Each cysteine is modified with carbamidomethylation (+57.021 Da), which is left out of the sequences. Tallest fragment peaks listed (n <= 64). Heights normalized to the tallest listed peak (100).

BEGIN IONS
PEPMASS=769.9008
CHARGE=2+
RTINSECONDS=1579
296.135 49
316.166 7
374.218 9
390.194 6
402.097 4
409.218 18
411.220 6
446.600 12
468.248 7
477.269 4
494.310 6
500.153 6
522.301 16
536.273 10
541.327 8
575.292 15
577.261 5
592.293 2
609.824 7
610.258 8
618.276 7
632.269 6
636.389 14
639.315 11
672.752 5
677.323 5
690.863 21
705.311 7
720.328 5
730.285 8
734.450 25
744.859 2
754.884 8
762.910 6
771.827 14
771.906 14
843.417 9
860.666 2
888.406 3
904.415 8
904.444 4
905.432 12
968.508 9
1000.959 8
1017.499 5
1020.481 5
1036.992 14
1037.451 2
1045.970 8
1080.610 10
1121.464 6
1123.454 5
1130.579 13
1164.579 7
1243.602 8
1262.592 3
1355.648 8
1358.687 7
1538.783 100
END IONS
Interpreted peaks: 575.292 (y5) | 904.415 (y8) | 1017.499 (y9) | 1130.579 (y10) | 690.863 (y12^2) | 296.135 (b3) | 409.218 (b4) | 522.301 (b5) | 734.450 (b7) | 494.310 (a5) | 1538.783 (precursor)
Suggested sequence: SAHILIVDDNATNR (99%)
Modifications: none; Matched intensity: 44%; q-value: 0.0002; From protein: CBS pair-family sensor histidine kinase/receiver domain protein (CCNA_03265, A0A0H3CCV4); Protein's organism: Caulobacter vibrioides; Measured neutral mass: 1537.787 Da; Order taken from the database: S1-A2, N10-R14

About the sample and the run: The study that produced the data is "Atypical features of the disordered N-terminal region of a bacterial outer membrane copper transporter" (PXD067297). Source species: Caulobacter vibrioides NA1000. Sample conditions: strain: NA1000; medium: PYE. The protease used was trypsin. Instrument = timsTOF Pro.